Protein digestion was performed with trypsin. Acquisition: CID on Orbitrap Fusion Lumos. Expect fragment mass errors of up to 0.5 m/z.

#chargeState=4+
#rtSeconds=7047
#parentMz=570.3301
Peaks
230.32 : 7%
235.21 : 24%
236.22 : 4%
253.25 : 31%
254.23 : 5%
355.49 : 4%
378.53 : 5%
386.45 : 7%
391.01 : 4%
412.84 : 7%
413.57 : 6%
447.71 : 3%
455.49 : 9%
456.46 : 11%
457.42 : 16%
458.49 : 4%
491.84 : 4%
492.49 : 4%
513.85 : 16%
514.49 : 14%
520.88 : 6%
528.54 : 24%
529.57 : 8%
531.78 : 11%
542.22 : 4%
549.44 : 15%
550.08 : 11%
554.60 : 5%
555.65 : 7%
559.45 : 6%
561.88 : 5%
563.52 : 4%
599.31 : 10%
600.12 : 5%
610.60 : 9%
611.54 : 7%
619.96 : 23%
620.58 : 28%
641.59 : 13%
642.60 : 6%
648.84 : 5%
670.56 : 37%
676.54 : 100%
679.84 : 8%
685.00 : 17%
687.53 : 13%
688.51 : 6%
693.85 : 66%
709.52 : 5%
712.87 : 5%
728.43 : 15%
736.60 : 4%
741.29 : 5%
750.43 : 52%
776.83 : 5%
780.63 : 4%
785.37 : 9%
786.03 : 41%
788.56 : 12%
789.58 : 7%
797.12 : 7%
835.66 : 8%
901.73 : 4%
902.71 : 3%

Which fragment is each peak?
253.25 = y2; 610.60 = y3; 709.52 = y4; 780.63 = y5; 728.43 = y11(2+); 531.78 = y12(3+); 559.45 = b3; 687.53 = b4; 456.46 = b6(2+); 513.85 = b7(2+); 563.52 = b8(2+); 619.96 = b9(2+); 693.85 = b10(2+); 785.37 = b12(2+); 676.54 = b14(3+); 235.21 = y2-H2O; 688.51 = b4 iso1

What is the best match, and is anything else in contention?
[TMT6plex]-ETVQHSDVLFLAVK[TMT6plex]PH [almost certain, 99%]

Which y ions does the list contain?
y2, y3, y4, y5, y11 and y12.